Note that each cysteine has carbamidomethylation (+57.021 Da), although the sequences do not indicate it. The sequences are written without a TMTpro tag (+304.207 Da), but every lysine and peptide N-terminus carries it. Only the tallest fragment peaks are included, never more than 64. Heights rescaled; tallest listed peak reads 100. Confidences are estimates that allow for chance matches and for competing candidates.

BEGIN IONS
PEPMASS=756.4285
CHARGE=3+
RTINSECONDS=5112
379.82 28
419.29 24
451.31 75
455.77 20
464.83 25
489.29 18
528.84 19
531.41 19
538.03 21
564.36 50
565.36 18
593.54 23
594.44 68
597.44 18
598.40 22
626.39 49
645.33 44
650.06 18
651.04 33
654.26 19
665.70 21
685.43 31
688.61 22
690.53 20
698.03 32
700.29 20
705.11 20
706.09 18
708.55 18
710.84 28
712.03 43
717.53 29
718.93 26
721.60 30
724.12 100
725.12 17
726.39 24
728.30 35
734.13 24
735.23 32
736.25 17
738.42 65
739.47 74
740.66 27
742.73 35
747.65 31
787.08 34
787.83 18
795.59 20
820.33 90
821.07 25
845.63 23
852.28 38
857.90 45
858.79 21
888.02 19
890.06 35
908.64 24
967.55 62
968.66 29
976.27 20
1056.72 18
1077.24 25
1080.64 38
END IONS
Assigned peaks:
ion	m/z
y(5)	489.29
y(6) +H	626.39
y(7) +I	739.47
y(9) +DI	967.55
y(10) +I	1080.64
y(11)(2+) +L	597.44
y(13)(2+) +TQ	712.03
b(1) +N	419.29
b(3) +PE	645.33
b(5) +LS	845.63
b(9)(2+)	651.04
b(10)(2+) +D	708.55
b(13)(2+) +IIH	890.06
b(15)(2+) +TA	976.27
y(7) iso1	740.66
y(9) iso1	968.66
Proposed peptide: NPELSTQLIDIIHTAAAR
Posterior probability: 99%
Molecular formula: C93[13C]7H168N26[15N]2O31
Theoretical neutral mass: 2266.2606 Da
Share of listed intensity explained: 27%
Bonds covered: 11 of 17
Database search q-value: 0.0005
Source protein: Testis-expressed protein 10 (TEX10, Q9NXF1)
Protein positions: 566-583
Species: Homo sapiens
Observed mass: 2266.264 Da

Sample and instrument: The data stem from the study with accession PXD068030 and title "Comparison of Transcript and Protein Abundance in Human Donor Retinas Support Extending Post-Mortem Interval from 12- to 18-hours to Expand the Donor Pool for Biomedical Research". The biological source of the sample is Homo sapiens. Sample conditions: material: retina (macular punch inferior to fovea); mixed in multiplex: post-mortem interval 12 h and 18 h, 7 donors; fraction: high pH fraction 30% acetonitrile. Enzymatic digestion was performed using trypsin. The spectra come from Orbitrap Eclipse, and fragmentation was by CID. MS2 resolution: low (0.5 m/z tolerance).